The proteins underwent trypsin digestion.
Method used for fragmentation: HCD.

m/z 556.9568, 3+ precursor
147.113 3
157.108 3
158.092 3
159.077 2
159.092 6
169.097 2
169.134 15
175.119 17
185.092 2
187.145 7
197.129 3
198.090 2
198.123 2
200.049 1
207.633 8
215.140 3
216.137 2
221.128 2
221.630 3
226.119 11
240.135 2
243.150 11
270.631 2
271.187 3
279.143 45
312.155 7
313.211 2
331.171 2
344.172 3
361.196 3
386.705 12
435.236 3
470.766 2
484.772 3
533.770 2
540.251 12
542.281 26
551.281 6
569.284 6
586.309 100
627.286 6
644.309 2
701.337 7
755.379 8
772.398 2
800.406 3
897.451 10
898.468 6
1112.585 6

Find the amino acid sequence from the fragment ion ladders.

In neutral form, the 3+ precursor at m/z 556.9568 has a mass of 1667.849 Da.

y fragments, read from the C-terminus, starting with one water and one proton (19.018):
y1 175.119: +156.101 = R
y2 361.196: +186.077 = W
y4 586.309: +225.113 = possibly P + Q
y5 701.337: +115.028 = D
y6 800.406: +99.069 = V
y7 897.451: +97.045 = P
y9 1112.585: +215.134 = possibly K + S
Last y ion to whole peptide (MH+): 556.27 = a gap, not read here

Beginning at a proton (1.007), read the b ions from the N-terminus:
b2 313.211: +312.204 = a mass that would fit R + R
b? 644.309: +331.098 = a gap, not read here
b? 772.398: +128.089 = K

b 313.211 plus y 1112.585 differs from the neutral mass plus two protons by 244.07 = possibly D + E
b 644.309 plus y 1112.585 differs from the neutral mass plus two protons by 87.03 = S

What the steps support is [gap 312.204][gap 244.07]SKPVD[gap 225.113]WR; they leave the rest open.

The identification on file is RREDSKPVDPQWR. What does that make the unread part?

RR weighs 312.202, for the gap of 312.204.
ED weighs 244.070, for the gap of 244.07.
PQ weighs 225.111, for the gap of 225.113.
Whole peptide: calculated 1667.849 Da, measured 1667.849.

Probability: 99%
What each peak is: 175.12 is y1; 361.20 is y2; 586.31 is y4; 701.34 is y5; 800.41 is y6; 897.45 is y7; 1112.59 is y9; 313.21 is b2; 157.11 is b2^2; 221.63 is b3^2; 279.14 is b4^2; 644.31 is b5; 772.40 is b6; 386.71 is b6^2; 435.24 is b7^2; 484.77 is b8^2; 542.28 is b9^2; 158.09 is y1-17; 344.17 is y2-17; 569.28 is y4-17; 540.25 is b4-17; 270.63 is b4-17^2; 627.29 is b5-17; 755.38 is b6-17; 533.77 is b9-17^2; 551.28 is parent-17^3; 169.13 is internal PV-28; 197.13 is internal PV; 198.12 is internal PQ-28; 226.12 is internal PQ; 312.16 is internal PVD; 159.09 is imm W